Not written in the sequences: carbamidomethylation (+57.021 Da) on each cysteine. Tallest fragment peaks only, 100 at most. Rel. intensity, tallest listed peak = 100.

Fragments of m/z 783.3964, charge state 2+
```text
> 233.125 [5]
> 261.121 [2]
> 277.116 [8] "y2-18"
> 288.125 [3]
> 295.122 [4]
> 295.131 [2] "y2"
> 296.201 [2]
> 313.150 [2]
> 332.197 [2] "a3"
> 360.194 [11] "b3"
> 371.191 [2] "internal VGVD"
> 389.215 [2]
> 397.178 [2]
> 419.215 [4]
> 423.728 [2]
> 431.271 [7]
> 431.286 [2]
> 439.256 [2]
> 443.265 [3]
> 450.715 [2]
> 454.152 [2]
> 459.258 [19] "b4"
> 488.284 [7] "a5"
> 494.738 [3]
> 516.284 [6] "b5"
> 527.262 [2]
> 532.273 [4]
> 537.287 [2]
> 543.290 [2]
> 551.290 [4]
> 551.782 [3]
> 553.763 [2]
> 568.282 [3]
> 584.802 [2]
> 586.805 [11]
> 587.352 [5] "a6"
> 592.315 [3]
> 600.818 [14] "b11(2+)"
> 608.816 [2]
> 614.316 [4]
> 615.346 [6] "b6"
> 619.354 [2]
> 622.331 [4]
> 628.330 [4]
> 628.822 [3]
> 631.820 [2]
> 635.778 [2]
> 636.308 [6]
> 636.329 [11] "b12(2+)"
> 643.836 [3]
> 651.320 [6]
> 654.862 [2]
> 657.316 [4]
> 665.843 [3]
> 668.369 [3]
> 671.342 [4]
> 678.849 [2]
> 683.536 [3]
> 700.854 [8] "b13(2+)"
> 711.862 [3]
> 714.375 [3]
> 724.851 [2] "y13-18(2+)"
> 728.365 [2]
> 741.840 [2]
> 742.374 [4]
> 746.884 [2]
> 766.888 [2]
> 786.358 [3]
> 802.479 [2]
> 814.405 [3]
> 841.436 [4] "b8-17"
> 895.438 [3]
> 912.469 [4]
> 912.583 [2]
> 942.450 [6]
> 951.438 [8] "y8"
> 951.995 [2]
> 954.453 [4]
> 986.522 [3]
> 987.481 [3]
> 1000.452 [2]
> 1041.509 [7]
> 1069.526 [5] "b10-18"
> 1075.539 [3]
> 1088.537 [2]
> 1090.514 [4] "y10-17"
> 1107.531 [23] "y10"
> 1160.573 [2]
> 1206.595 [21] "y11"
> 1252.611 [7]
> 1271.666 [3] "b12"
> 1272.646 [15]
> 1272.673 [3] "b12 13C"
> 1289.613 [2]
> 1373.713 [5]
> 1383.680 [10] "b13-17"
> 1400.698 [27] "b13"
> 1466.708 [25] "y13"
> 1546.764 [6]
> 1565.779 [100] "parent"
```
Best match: VPYVGVDKDNLAEF
Estimated confidence: near certain
Mods: none
Chemical formula: C72H108N16O23
Error: +0.6 ppm
Intensity explained: 57%
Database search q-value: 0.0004
Measured neutral mass: 1564.778 Da
Cleavage: one end was not made by the enzyme

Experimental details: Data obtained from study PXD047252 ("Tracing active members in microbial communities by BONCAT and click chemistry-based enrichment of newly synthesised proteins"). Organisms in this study: Saccharomyces cerevisiae and Escherichia coli str. K-12 substr. W3110. Sample details: extract: newly synthesised protein eluate (amino acid-blocked streptavidin beads). Proteins were digested with trypsin. Instrument | Bruker Daltonics timsTOF series.